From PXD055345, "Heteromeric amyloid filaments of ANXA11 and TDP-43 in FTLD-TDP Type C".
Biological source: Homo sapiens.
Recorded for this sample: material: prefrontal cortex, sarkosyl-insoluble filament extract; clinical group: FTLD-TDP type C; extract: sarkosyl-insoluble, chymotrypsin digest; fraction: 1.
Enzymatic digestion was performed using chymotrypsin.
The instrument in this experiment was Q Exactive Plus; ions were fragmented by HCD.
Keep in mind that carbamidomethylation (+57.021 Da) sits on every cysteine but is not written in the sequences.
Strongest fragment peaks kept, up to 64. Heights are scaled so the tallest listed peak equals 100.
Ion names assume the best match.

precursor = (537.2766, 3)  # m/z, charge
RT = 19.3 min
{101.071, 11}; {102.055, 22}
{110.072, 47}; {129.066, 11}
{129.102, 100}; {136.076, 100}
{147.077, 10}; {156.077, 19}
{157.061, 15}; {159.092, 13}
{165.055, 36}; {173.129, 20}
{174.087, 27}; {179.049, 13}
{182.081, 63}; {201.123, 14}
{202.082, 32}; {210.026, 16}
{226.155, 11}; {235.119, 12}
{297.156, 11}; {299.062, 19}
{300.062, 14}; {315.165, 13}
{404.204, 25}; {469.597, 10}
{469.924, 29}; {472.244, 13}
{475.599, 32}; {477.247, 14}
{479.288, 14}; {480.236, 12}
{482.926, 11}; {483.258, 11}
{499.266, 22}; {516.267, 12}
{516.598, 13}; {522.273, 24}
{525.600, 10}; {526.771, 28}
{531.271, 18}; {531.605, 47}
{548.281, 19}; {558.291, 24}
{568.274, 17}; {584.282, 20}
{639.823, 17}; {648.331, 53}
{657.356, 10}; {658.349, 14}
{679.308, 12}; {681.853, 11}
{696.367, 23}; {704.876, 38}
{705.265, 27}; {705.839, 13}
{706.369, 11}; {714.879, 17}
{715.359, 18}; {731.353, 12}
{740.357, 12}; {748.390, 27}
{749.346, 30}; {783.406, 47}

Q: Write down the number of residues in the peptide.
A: 14 residues long.

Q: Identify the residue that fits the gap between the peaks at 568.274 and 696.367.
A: That is a gap of 128.093, so it matches lysine (K) (residue mass 128.095).

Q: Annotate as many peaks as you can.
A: 182.081 (y1 +Y); 568.274 (y5); 696.367 (y6 +K); 526.771 (y9^2+ +VEQ); 584.282 (y10^2+ +D); 648.331 (y11^2+ +K); 704.876 (y12^2+ +I); 748.390 (y13^2+ +S); 499.266 (y13^3+); 202.082 (b2 +NS); 315.165 (b3 +I); 558.291 (b5 +KD); 657.356 (b6 +V); 714.879 (b13^2+); 404.204 (y7-17^2+); 639.823 (y11-17^2+); 297.156 (b3-18); 706.369 (b13-17^2+); 174.087 (a2); 531.271 (parent-18^3+); 531.605 (parent-17^3+); 173.129 (SI-28 internal); 201.123 (SI internal); 101.071 (imm. Q); 102.055 (imm. E); 136.076 (imm. Y)

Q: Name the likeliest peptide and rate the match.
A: NSIKDVEQKKSGNY [near certain, 99%]